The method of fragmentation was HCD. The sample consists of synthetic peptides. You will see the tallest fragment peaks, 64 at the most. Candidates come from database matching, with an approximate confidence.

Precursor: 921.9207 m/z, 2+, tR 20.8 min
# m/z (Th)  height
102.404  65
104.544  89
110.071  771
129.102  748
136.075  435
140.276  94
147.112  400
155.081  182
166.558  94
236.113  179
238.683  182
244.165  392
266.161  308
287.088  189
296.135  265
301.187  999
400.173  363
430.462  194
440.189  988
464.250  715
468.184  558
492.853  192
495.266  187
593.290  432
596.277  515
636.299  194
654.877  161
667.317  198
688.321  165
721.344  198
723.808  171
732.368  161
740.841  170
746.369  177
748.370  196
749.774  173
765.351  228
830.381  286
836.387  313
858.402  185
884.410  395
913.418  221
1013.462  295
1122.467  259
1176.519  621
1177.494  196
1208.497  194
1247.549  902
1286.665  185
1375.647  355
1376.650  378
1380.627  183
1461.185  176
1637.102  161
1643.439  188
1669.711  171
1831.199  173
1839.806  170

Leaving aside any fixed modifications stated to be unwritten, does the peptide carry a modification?
Nope.

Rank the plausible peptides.
GDTGHKAYEYQEYGPK
Reliability: 0.99
Could also be: none

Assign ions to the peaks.
301.187 (y3), 440.189 (a5), 1247.549 (y10), 110.071 (immonium H), 129.102 (y1-H2O), 464.250 (y4), 1176.519 (y9), 468.184 (b5), 596.277 (b6), 136.075 (immonium Y), 593.290 (y5), 147.112 (y1), 884.410 (y7), 244.165 (y2), 1376.650 (y11 iso1), 1375.647 (y11), 266.161 (internal-HK), 1013.462 (y8), 830.381 (b8), 296.135 (internal-TGH), 1122.467 (b10), 913.418 (parent-NH3^2+), 667.317 (b7), 721.344 (y6), 155.081 (internal-GP), 688.321 (y11^2+)